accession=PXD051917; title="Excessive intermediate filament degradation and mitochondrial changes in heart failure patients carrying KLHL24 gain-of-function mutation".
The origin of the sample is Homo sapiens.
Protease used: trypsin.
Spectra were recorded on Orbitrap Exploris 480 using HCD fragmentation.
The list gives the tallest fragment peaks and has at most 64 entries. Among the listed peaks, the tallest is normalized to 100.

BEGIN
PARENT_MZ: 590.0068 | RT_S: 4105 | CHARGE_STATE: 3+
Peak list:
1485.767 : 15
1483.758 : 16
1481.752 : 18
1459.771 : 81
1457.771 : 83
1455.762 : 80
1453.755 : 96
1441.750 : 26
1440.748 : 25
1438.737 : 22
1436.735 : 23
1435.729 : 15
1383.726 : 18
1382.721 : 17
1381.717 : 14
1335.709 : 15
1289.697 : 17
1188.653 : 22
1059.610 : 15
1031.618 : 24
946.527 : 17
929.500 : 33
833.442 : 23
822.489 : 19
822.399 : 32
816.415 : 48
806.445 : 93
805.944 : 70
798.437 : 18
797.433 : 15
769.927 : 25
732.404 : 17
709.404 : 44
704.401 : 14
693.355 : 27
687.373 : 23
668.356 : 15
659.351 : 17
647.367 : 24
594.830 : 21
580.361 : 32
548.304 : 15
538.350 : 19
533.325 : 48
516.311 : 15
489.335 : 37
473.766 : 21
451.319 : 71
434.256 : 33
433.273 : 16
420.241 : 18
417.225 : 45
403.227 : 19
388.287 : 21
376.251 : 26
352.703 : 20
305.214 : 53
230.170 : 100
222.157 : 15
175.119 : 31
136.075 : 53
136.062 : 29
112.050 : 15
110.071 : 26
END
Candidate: (+304.21)-QRDELIEEK(+304.21), confident
Molecular formula: C64[13C]14H132N16[15N]4O25 | Mass error: -2.1 ppm | Intensity explained: 29% | Cleavages seen: 7 of 8 | Protein: Leucine-rich repeat flightless-interacting protein 2 (LRRFIP2, Q9Y608) | Position in protein: 451-459 | Neutral mass: 1766.999 Da | Order taken from the database: R2-D3
Fragment annotation: 451.319 (y1 +K(+304.21)), 580.361 (y2 +E), 709.404 (y3 +E), 822.489 (y4 +I), 433.273 (b1 +(+304.21)-Q), 704.401 (b3 +RD), 352.703 (b3²⁺), 833.442 (b4 +E), 417.225 (b4²⁺), 946.527 (b5 +L), 473.766 (b5²⁺), 1059.610 (b6 +I), 1188.653 (b7 +E), 594.830 (b7²⁺), 659.351 (b8²⁺ +E), 687.373 (b3-NH3), 816.415 (b4-NH3), 929.500 (b5-NH3), 1031.618 (a6), 305.214 (tag ion)